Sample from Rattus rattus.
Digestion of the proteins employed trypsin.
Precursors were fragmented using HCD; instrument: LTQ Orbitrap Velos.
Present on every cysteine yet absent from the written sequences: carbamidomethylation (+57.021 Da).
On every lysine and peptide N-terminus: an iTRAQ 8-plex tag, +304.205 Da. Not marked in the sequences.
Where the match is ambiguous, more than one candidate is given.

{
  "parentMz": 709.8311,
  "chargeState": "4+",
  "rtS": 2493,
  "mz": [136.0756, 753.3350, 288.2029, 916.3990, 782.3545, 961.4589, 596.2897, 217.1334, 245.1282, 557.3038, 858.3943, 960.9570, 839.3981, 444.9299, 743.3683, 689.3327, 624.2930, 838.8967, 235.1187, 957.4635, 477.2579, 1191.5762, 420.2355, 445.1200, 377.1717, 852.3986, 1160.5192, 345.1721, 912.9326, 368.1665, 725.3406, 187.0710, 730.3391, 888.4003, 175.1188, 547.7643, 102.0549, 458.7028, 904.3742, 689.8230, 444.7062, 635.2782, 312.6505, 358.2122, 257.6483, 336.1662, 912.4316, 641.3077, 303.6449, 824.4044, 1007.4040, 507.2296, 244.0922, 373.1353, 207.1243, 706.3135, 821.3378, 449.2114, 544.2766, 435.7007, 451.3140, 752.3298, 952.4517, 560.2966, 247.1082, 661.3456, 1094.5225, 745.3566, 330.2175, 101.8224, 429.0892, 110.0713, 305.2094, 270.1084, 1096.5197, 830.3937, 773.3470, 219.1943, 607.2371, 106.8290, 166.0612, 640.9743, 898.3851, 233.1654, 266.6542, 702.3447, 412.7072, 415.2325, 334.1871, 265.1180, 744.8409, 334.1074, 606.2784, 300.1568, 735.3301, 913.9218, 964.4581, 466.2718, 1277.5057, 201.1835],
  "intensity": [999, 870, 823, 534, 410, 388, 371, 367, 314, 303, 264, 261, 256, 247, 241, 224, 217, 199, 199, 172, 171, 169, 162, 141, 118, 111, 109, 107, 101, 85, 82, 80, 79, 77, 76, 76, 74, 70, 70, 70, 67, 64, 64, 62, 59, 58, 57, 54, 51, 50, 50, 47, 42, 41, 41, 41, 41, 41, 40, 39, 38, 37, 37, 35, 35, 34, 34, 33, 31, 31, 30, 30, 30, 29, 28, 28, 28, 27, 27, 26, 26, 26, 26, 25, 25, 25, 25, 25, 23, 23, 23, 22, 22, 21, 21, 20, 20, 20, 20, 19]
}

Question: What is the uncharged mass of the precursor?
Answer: Mass (neutral) 2835.295 Da, computed as (m/z − 1.00728) × 4.

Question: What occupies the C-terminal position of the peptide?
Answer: Arginine [R].

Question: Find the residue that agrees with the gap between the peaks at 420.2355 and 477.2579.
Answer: Spacing 57.0224 -> glycine (G), residue mass 57.0215.

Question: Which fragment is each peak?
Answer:
175.1188 y1
288.2029 y2
557.3038 y5
743.3683 y7
858.3943 y8
957.4635 y9
1094.5225 y10
547.7643 y10^2+
1191.5762 y11
596.2897 y11^2+
782.3545 y15^2+
838.8967 y16^2+
912.4316 y17^2+
960.9570 y18^2+
640.9743 y18^3+
420.2355 b1
477.2579 b2
624.2930 b3
753.3350 b4
916.3990 b5
1160.5192 b7
744.8409 y14-H2O^2+
773.3470 y15-H2O^2+
952.4517 y18-NH3^2+
560.2966 b3-CH4SO
689.3327 b4-CH4SO
735.3301 b4-H2O
852.3986 b5-CH4SO
898.3851 b5-H2O
1096.5197 b7-CH4SO
725.3406 a4
888.4003 a5
187.0710 int. GE
207.1243 int. PH-CO
217.1334 int. PF-CO
235.1187 int. PH
244.0922 int. GEG
245.1282 int. PF
270.1084 int. PGD
300.1568 int. IGE
334.1074 int. GM(+15.99)E
334.1871 int. PHV
358.2122 int. PFI
373.1353 int. GEGE
415.2325 int. PFIG
449.2114 int. PHVD
544.2766 int. PFIGE
635.2782 int. PHVDGE
102.0549 imm E
110.0713 imm H
136.0756 imm Y
305.2094 intact tag
641.3077 y18^3+ 13C
839.3981 y16^2+ 13C
912.9326 y17^2+ 13C
961.4589 y18^2+ 13C

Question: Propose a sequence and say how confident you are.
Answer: DGM(+15.99)EYPFIGEGEPHVDGEPGDLR, high, 99%

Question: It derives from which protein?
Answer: DnaJ homolog subfamily B member 11 (Dnajb11, Q6TUG0, Rattus norvegicus), residues 218 to 240.

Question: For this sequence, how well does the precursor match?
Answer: From the calculated m/z, 709.8314, an error of -0.4 ppm follows.

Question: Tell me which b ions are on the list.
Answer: b1, b2, b3, b4, b5 and b7.